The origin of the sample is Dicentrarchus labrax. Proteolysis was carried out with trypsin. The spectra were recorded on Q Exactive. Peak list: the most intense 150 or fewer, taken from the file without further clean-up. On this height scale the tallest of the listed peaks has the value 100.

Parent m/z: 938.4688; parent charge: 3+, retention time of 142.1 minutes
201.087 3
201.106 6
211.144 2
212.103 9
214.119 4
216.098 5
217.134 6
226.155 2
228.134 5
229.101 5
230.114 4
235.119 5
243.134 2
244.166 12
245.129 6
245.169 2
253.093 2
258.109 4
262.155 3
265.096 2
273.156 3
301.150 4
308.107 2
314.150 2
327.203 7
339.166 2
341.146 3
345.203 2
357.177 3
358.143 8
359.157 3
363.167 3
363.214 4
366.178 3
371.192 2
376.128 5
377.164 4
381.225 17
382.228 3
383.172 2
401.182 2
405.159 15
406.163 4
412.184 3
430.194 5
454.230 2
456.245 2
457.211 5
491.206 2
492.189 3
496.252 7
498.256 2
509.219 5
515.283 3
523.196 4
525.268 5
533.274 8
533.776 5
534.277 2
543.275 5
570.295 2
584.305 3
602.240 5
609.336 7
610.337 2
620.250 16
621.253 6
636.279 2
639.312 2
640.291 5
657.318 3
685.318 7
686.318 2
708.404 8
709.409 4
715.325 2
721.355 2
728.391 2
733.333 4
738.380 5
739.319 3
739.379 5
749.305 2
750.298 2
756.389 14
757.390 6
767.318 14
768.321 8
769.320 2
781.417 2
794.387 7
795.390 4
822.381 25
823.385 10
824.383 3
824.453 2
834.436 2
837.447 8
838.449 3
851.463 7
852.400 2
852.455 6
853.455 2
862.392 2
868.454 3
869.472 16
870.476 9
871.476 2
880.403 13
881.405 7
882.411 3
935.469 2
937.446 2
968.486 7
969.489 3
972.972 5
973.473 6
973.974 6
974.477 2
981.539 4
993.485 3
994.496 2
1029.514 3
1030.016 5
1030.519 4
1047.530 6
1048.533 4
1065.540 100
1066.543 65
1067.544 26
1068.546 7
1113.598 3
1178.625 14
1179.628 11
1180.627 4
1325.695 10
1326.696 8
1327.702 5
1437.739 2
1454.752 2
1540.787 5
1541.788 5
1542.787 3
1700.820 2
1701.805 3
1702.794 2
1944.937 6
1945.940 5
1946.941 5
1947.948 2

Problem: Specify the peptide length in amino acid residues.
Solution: It has 25 residues.

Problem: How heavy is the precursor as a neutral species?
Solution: Result 2812.385 Da; calc: (m/z − 1.00728) × 3.

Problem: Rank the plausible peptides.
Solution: ATGAELNVLPFC[Carbamidomethyl]SQFIPMEVIDHPK (secure)

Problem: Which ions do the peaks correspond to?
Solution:
- 1065.540: y_9
- 1066.543: y_9 13C
- 1067.544: y_9 13C2
- 381.225: y_3
- 869.472: b_9
- 620.250: internal-PFC[Carbamidomethyl]SQ
- 405.159: internal-PFC[Carbamidomethyl]
- 756.389: b_8
- 1178.625: y_10
- 767.318: internal-PFC[Carbamidomethyl]SQF
- 244.166: y_2
- 1179.628: y_10 13C
- 1325.695: y_11
- 212.103: b_3-H2O
- 870.476: b_9 13C
- 837.447: y_7
- 1326.696: y_11 13C
- 358.143: internal-PME
- 533.274: y_9²⁺
- 708.404: y_6
- 768.321: internal-PFC[Carbamidomethyl]SQF 13C
- 851.463: b_9-H2O
- 1068.546: y_9 13C3
- 496.252: y_4
- 609.336: y_5
- 968.486: y_8
- 327.203: internal-LNV
- 217.134: internal-PF-CO
- 245.129: internal-PF
- 757.390: b_8 13C
- 973.473: y_16²⁺ 13C
- 201.106: internal-PM-CO
- 621.253: internal-PFC[Carbamidomethyl]SQ 13C
- 852.455: b_9-NH3
- 973.974: y_16²⁺ 13C2
- 1047.530: y_9-H2O
- 1944.937: y_16
- 457.211: internal-PMEV
- 525.268: b_6-H2O
- 1945.940: y_16 13C
- 1030.016: y_17²⁺ 13C
- 1540.787: y_13
- 738.380: b_8-H2O
- 430.194: b_5
- 376.128: internal-C[Carbamidomethyl]SQ
- 533.776: y_9²⁺ 13C
- 972.972: y_16²⁺
- 228.134: internal-LN
- 1541.788: y_13 13C
- 235.119: internal-HP
- 543.275: b_6
- 216.098: internal-SQ
- 739.379: b_8-H2O 13C
- 229.101: internal-PM
- 640.291: b_7-NH3
- 1946.941: y_16 13C2
- 1327.702: y_11 13C2
- 230.114: b_3
- 301.150: b_4
- 1180.627: y_10 13C2
- 258.109: internal-GAE
- 523.196: internal-FC[Carbamidomethyl]SQ
- 1048.533: y_9-H2O 13C
- 214.119: internal-NV
- 406.163: internal-PFC[Carbamidomethyl] 13C
- 709.409: y_6 13C
- 363.214: y_3-H2O
- 1030.519: y_17²⁺ 13C2
- 359.157: internal-TGAE
- 412.184: b_5-H2O
- 363.167: internal-SQF
- 657.318: b_7
- 969.489: y_8 13C
- 515.283: a_6
- 492.189: internal-PFC[Carbamidomethyl]S
- 366.178: internal-IDH
- 273.156: a_4
- 382.228: y_3 13C
- 1542.787: y_13 13C2
- 1029.514: y_17²⁺
- 357.177: internal-ELN
- 1113.598: b_11
- 201.087: internal-AE
- 838.449: y_7 13C
- 456.245: internal-ELNV
- 1947.948: y_16 13C3
- 1700.820: y_14
- 610.337: y_5 13C
- 570.295: internal-PMEVI
- 974.477: y_16²⁺ 13C3
- 871.476: b_9 13C2
- 534.277: y_9²⁺ 13C2
- 853.455: b_9-NH3 13C
- 243.134: internal-EL
- 308.107: internal-FC[Carbamidomethyl]
- 253.093: internal-DH
- 211.144: internal-LP
- 339.166: internal-ELN-H2O
- 226.155: y_2-H2O
- 769.320: internal-PFC[Carbamidomethyl]SQF 13C2
- 371.192: internal-GAEL
- 639.312: b_7-H2O
- 728.391: a_8
- 245.169: y_2 13C

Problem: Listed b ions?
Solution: b3, b4, b5, b6, b7, b8, b9 and b11.

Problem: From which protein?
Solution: formyltetrahydrofolate dehydrogenase (aldh1l1, A0A8C4HCS5), residues 118 to 142.